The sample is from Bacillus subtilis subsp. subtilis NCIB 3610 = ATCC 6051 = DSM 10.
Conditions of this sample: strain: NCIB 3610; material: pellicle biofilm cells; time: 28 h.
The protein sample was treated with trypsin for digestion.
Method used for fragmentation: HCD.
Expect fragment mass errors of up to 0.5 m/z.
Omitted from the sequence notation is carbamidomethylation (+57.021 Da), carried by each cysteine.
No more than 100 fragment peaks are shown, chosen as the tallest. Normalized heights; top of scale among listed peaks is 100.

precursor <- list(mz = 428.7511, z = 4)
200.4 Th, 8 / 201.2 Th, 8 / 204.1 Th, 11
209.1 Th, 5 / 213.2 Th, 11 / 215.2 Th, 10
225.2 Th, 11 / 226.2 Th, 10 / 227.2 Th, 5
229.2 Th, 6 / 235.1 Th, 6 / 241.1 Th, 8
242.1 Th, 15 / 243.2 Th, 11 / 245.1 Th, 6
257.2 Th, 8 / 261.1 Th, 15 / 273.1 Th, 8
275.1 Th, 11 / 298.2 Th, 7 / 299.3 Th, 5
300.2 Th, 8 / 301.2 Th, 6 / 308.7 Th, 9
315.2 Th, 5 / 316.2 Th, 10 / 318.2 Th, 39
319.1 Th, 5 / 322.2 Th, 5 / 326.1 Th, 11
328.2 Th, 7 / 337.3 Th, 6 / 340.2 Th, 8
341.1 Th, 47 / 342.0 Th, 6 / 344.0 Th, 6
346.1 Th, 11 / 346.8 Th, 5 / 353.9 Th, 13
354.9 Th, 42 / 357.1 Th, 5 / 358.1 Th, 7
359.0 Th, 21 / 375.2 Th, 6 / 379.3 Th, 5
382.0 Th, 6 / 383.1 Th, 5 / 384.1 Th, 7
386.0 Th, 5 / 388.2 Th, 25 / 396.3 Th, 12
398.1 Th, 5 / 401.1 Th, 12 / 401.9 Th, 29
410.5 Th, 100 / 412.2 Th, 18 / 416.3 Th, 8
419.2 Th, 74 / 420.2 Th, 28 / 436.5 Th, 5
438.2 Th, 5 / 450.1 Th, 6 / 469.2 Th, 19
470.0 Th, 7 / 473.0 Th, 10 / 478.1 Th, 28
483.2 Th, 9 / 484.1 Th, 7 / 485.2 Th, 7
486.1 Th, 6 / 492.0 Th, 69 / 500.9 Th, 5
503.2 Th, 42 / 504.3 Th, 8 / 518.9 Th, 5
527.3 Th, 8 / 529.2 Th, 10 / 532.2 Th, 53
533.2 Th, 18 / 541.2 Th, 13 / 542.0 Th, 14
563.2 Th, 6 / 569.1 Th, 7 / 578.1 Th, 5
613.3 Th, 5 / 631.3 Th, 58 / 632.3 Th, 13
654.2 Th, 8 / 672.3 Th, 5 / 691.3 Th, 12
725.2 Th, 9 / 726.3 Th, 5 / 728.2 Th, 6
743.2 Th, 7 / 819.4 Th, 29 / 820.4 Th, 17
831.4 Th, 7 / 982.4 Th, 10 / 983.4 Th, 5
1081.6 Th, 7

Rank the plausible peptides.
KIHALGAQYVVITGGGK (firm)

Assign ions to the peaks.
| m/z | ion |
|---|---|
| 410.5 | b8++ |
| 419.2 | y5 |
| 492.0 | b9++ |
| 631.3 | y7 |
| 532.2 | y6 |
| 318.2 | y4 |
| 819.4 | b8 |
| 420.2 | y5 13C |
| 533.2 | y6 13C |
| 820.4 | b8 13C |
| 261.1 | y3 |
| 242.1 | b2 |
| 632.3 | y7 13C |
| 541.2 | b10++ |
| 401.1 | y5-H2O or b8-H2O++ |
| 691.3 | b7 |
| 204.1 | y2 |
| 346.1 | b7++ |
| 982.4 | b9 |
| 316.2 | y7++ |
| 1081.6 | b10 |
| 450.1 | b4 |
| 563.2 | b5 |
| 613.3 | y7-H2O |
| 983.4 | b9 13C |
| 379.3 | b3 |